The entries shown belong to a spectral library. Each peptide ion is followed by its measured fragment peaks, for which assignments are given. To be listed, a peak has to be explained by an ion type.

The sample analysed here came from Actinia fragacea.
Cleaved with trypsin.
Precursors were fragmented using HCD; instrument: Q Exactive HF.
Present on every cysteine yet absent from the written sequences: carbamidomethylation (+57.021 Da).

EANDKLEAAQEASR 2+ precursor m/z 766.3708
BEGIN PEAKS
101.071|5 [immonium Q]
102.056|5 [a1]
158.093|4 [y1-NH3]
173.093|11 [a2]
175.119|14 [y1]
183.077|8 [b2-H2O]
186.088|4 [internal AN]
201.087|11 [b2]
230.078|9 [internal ND]
242.187|3 [internal KL]
244.130|11 [internal DK]
258.110|4 [internal QE]
297.120|14 [b3-H2O]
301.114|4 [internal AND]
315.132|5 [b3]
333.188|13 [y3]
358.172|11 [y7-NH3^2]
400.184|6 [internal EAAQ]
412.148|12 [b4-H2O]
430.158|8 [b4]
462.233|5 [y4]
551.797|12 [y10^2]
558.252|4 [b5]
590.288|7 [y5]
609.310|3 [y11^2]
653.324|18 [b6-H2O]
661.327|27 [y6]
666.332|10 [y12^2]
671.336|15 [b6]
701.852|5 [y13^2]
732.364|46 [y7]
757.366|42 [precursor-H2O^2]
757.866|43 [precursor-H2O^2 iso1]
800.380|7 [b7]
843.394|6 [y8-H2O]
861.406|100 [y8]
974.492|75 [y9]
1102.587|13 [y10]
1217.606|5 [y11]
1218.610|7 [y11 iso1]
1331.648|3 [y12]
END PEAKS
ID confidence: 0.99

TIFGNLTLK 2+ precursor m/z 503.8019
BEGIN PEAKS
120.081|35 [immonium F]
129.103|13 [y1-H2O]
130.087|5 [y1-NH3]
147.113|10 [y1]
187.144|100 [a2]
197.129|3 [b2-H2O]
200.139|2 [internal NL-CO]
215.139|16 [b2]
228.134|2 [internal NL]
233.165|6 [internal IF-CO]
260.197|4 [y2]
261.160|2 [internal IF]
319.140|7 [internal FGN]
361.244|6 [y3]
432.226|2 [internal IFGN]
474.330|2 [y4]
515.259|4 [b5-H2O]
533.274|3 [b5]
588.372|3 [y5]
628.345|3 [b6-H2O]
645.392|9 [y6]
774.450|2 [y7-H2O]
792.461|33 [y7]
END PEAKS
ID confidence: 0.99

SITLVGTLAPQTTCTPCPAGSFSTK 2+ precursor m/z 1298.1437
BEGIN PEAKS
147.113|6 [y1]
173.129|9 [a2]
201.124|13 [b2]
215.140|15 [internal IT]
226.119|6 [internal PQ]
254.150|7 [internal GTL-H2O]
272.162|11 [internal GTL]
284.160|40 [b3-H2O]
302.171|50 [b3]
314.209|7 [internal TLV]
335.193|17 [y3]
343.198|6 [internal GTLA]
371.229|13 [internal TLVG]
383.229|14 [internal TLAP]
387.260|6 [a4]
397.245|70 [b4-H2O]
415.254|34 [b4]
482.259|14 [y4]
486.331|7 [a5]
496.313|33 [b5-H2O]
514.324|37 [b5]
553.335|13 [b6-H2O]
569.293|6 [y5]
626.312|17 [y6]
654.381|36 [b7-H2O]
672.388|13 [b7]
767.465|30 [b8-H2O]
785.470|6 [b8]
794.406|57 [y8]
838.498|22 [b9-H2O]
856.514|14 [b9]
870.387|14 [y16^2]
870.883|26 [y16^2 iso1]
1051.486|99 [y10]
1152.531|23 [y11]
1153.539|26 [y11 iso1]
1312.563|9 [y12]
1413.612|9 [y13]
1414.610|15 [y13 iso1]
1514.652|10 [y14]
1722.749|19 [y16-NH3]
1739.767|100 [y16]
1810.799|19 [y17]
END PEAKS
ID confidence: 0.99

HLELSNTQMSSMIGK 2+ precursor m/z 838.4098
BEGIN PEAKS
101.072|6 [immonium Q]
102.055|6 [immonium E]
104.053|18 [immonium M]
110.072|66 [immonium H]
129.103|82 [y1-H2O]
130.086|11 [y1-NH3]
147.113|22 [y1]
173.129|9 [internal LS-CO]
186.124|14 [y2-H2O]
187.108|6 [y2-NH3]
201.123|8 [internal LS]
204.135|50 [y2]
215.139|9 [internal LE-CO]
223.156|78 [a2]
243.134|8 [internal LE]
251.151|100 [b2]
317.220|24 [y3]
362.183|31 [b3-H2O]
380.193|25 [b3]
448.258|10 [y4]
462.233|8 [b8^2]
493.278|15 [b4]
527.754|15 [b9^2]
535.289|11 [y5]
562.263|7 [b10-H2O^2]
622.324|18 [y6]
694.352|9 [b6]
753.362|12 [y7]
795.399|7 [b7]
829.403|15 [precursor-H2O^2]
881.424|6 [y8]
923.454|13 [b8]
982.463|8 [y9]
1054.491|9 [b9]
1096.511|12 [y10]
1183.545|24 [y11]
1210.557|13 [b11-H2O]
1228.557|7 [b11]
1296.633|15 [y12]
1331.603|6 [a12]
1341.592|6 [b12-H2O]
1342.582|7 [b12-NH3]
1359.599|19 [b12]
1407.659|6 [y13-H2O]
1408.652|7 [y13-NH3]
1425.669|44 [y13]
1472.680|10 [b13]
1538.749|8 [y14]
END PEAKS
ID confidence: 0.99

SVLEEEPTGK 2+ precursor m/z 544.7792
BEGIN PEAKS
102.056|7 [immonium E]
129.103|37 [y1-H2O]
130.087|12 [y1-NH3]
147.113|27 [y1]
159.113|100 [a2]
186.124|4 [y2-H2O]
187.108|44 [b2]
204.135|11 [y2]
300.192|5 [b3]
305.182|4 [y3]
324.192|12 [internal VLE-H2O]
342.203|9 [internal VLE]
372.177|3 [internal LEE]
384.225|7 [y4-H2O]
402.235|53 [y4]
411.223|4 [b4-H2O]
451.728|3 [y8^2]
513.268|8 [y5-H2O]
531.278|8 [y5]
642.309|5 [y6-H2O]
660.320|26 [y6]
771.352|8 [y7-H2O]
789.363|30 [y7]
902.446|40 [y8]
END PEAKS
ID confidence: 0.99